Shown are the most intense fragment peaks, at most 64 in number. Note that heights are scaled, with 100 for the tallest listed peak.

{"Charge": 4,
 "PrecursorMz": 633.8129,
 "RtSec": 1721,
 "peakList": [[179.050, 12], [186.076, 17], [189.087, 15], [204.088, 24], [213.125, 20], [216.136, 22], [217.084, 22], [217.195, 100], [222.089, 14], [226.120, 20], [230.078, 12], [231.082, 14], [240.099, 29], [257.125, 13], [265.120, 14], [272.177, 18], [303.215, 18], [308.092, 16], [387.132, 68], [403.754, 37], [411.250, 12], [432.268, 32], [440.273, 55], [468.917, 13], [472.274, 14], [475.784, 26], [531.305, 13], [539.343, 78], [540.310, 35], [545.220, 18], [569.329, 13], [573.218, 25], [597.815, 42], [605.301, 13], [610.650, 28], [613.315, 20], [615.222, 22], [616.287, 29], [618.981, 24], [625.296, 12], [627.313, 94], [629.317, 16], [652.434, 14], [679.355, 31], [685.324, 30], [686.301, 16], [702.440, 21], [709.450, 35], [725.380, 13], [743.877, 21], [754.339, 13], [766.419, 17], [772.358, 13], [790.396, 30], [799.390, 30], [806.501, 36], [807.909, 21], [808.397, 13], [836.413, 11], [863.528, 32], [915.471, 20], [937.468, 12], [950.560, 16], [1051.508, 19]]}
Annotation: y2 +RK 303.215, y3 +H 440.273, y4 +V 539.343, y5 +I 652.434, y6 +G 709.450, y7 +P 806.501, y7++ 403.754, y8 +G 863.528, y8++ 432.268, y9 +S 950.560, y9++ 475.784, y10++ +E 540.310, y11++ +D 597.815, y12++ +Y 679.355, y13++ +E 743.877, y14++ +Q 807.909, y16++ +SK 915.471, y16+++ 610.650, b2 +QQ 257.125, y10-H2O++ 531.305, y14-NH3++ 799.390, b2-NH3 240.099, b3-NH3 387.132, b4-NH3 573.218, b5-H2O 685.324, b5-NH3 686.301, b6-H2O 772.358, parent-H2O++++ 629.317, int. ES-CO 189.087, int. SK 216.136, int. ES 217.084
Proposed sequence: QQM[+15.9949]WISKQEYDESGPGIVHRK (high)
Chemical formula: C110H170N32O35S
Calculated monoisotopic mass: 2531.2227 Da
Mass error: -0.1 ppm
Bonds covered: 15 of 20
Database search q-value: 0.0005

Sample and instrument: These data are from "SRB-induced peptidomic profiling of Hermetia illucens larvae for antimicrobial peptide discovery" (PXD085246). In terms of species, the sample is from Hermetia illucens. Sample details: material: whole larvae; time: fifth-instar larvae, 24 h after challenge; treatment: untreated control; extract: 8 M urea lysate, ultrafiltration filtrate (peptides). The analysis was done without digesting the sample with a protease. MS/MS on Q Exactive HF-X, fragmentation by HCD.